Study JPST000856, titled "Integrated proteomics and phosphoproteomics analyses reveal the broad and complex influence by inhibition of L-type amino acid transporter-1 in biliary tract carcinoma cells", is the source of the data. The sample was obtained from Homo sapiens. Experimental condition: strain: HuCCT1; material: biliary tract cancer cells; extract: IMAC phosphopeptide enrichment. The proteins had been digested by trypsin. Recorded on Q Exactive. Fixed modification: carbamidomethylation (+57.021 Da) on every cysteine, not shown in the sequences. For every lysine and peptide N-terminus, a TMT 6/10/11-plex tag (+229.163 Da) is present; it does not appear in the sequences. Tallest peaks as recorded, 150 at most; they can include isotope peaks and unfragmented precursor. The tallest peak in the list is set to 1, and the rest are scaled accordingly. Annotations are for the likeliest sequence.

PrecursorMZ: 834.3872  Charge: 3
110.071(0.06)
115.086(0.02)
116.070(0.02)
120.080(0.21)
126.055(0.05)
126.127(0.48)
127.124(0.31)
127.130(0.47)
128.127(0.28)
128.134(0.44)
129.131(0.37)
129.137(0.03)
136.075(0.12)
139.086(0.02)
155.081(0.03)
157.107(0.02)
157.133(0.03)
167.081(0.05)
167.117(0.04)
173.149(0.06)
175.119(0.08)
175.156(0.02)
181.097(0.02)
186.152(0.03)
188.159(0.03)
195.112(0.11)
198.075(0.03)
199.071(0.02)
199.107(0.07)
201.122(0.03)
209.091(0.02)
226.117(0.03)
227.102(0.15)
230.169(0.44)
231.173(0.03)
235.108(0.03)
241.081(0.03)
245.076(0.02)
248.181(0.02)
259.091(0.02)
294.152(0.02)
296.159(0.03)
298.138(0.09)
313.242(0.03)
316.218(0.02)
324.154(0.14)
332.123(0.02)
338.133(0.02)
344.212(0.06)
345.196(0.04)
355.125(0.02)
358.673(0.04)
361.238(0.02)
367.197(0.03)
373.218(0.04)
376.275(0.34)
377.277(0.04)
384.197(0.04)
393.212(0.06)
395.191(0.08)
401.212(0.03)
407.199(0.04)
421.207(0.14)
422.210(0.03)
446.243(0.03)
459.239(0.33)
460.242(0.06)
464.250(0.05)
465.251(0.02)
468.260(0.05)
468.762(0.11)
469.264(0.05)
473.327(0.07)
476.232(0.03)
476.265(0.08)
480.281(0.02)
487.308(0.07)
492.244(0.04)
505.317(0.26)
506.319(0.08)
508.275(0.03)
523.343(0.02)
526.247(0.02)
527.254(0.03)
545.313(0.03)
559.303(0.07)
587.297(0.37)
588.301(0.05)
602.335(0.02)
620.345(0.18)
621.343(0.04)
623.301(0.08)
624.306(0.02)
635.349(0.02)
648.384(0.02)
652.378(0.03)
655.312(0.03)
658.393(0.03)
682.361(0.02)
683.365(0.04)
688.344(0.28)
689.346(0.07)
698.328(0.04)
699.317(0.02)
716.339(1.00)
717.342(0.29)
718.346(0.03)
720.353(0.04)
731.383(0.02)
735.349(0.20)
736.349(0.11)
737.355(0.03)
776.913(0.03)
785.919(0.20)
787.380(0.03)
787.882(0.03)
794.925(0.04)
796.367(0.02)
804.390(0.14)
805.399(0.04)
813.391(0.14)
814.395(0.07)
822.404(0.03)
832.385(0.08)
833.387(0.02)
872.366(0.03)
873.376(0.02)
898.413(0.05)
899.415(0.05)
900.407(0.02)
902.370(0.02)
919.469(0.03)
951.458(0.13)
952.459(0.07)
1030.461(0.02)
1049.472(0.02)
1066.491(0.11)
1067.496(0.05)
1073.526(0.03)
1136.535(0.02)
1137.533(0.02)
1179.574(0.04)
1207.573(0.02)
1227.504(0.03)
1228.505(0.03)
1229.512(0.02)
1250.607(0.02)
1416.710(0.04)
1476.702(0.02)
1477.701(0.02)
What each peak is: 126.13: tag reporter; 127.13: tag reporter; 230.17: cleaved tag; 128.13: tag reporter; 129.13: tag reporter; 587.30: b4+; 376.28: y1+; 459.24: b3+; 127.12: tag reporter; 128.13: tag reporter; 120.08: imm F; 813.39: b6+; 559.30: a4+; 814.40: b6+ isotope; 460.24: b3+ isotope; 110.07: imm H; 588.30: b4+ isotope; 377.28: y1+ isotope; 231.17: cleaved tag isotope; 129.14: tag reporter; 796.37: b6-NH3+; 523.34: y2+
Putative IDs:
#1 GDGQPEQKT(ph)HT(ph)T(ph)FK [low]
#2 GDGQEPQKT(ph)HT(ph)T(ph)FK [very low]
These differ by one swap of neighbours.